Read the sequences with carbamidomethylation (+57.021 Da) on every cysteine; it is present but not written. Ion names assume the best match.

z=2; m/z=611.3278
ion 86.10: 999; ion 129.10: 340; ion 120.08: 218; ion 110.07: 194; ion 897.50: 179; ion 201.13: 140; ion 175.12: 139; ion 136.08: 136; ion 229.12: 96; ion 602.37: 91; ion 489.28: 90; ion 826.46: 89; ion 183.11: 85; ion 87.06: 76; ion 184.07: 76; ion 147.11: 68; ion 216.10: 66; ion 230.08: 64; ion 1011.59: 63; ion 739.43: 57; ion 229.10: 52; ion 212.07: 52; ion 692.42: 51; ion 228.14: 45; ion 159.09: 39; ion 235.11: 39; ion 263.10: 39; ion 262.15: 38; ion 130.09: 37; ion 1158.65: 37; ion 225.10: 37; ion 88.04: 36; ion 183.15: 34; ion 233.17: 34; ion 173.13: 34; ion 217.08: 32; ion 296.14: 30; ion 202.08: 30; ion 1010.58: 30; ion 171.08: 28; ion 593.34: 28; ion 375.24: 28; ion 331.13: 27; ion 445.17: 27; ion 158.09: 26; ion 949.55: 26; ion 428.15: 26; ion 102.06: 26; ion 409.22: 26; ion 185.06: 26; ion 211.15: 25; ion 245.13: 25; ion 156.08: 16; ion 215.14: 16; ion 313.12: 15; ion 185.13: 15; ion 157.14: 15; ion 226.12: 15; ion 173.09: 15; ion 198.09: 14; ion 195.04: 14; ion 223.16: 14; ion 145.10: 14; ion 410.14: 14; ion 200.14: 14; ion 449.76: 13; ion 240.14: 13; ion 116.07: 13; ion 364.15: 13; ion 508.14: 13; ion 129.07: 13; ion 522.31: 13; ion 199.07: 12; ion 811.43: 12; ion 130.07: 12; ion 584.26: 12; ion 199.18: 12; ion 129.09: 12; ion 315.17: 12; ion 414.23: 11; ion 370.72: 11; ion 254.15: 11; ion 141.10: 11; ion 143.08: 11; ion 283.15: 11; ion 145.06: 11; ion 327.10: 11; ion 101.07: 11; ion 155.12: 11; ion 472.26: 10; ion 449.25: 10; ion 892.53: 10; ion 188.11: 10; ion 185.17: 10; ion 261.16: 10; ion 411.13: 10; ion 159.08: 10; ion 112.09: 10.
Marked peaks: 175.12 = y1; 262.15 = y2; 375.24 = y3; 200.14 = b2; 158.09 = y1-NH3; 245.13 = y2-NH3; 183.11 = b2-NH3; 86.10 = imm. L/I; 87.06 = imm. N; 112.09 = imm. R-NH3
Putative IDs:
#1 KANTSRTSLSR isolated at M+1 (prob. 60%)
#2 KAN(+0.98)TSRTSLSR (prob. 30%)
Either deamidation, or the instrument picked a heavier isotope.
Observed mass: 1220.641 Da (M+1 peak)

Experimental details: Source organism: Borreliella burgdorferi. Recorded for this sample: strain: B31; time: stationary phase; method: Q Exactive.